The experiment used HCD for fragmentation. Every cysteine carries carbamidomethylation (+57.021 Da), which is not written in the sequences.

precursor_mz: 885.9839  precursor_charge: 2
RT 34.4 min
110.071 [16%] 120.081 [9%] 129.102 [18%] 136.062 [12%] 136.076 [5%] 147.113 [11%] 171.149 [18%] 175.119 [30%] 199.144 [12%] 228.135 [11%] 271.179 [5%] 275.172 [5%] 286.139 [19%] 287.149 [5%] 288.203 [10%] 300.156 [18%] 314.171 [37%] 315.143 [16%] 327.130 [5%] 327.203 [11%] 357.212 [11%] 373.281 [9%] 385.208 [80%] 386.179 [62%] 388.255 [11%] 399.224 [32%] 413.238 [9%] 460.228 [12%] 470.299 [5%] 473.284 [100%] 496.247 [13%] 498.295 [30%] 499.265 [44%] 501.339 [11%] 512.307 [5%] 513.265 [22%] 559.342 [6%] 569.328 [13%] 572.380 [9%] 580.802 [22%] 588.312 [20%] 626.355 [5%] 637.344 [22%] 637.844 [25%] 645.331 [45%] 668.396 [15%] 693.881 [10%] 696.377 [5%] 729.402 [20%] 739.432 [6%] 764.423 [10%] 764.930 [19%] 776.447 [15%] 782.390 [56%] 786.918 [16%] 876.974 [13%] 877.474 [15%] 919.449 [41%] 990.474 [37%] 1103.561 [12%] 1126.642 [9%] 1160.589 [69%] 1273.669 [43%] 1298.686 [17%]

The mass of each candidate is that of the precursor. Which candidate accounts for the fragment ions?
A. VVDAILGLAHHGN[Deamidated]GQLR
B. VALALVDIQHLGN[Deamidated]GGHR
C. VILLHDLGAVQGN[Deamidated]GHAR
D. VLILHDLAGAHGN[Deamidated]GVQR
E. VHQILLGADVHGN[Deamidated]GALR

Candidate A, VVDAILGLAHHGN[Deamidated]GQLR.

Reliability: high
Annotated peaks: {"H immonium": 110.071, "a2": 171.149, "y1": 175.119, "b2": 199.144, "y2-NH3": 271.179, "int. VDA": 286.139, "y2": 288.203, "int. DAI": 300.156, "b3": 314.171, "a4": 357.212, "b4": 385.208, "int. VDAI": 399.224, "int. DAIL": 413.238, "y8++": 460.228, "a5": 470.299, "y4": 473.284, "b5": 498.295, "y11++": 580.802, "y5": 588.312, "y12++": 637.344, "y12++ isotope": 637.844, "y6": 645.331, "b7": 668.396, "y13++": 693.881, "y14++": 729.402, "y7": 782.390, "y15++": 786.918, "parent-H2O++": 876.974, "parent-NH3++": 877.474, "y8": 919.449, "y9": 990.474, "y10": 1103.561, "b11": 1126.642, "y11": 1160.589, "y12": 1273.669, "b13": 1298.686}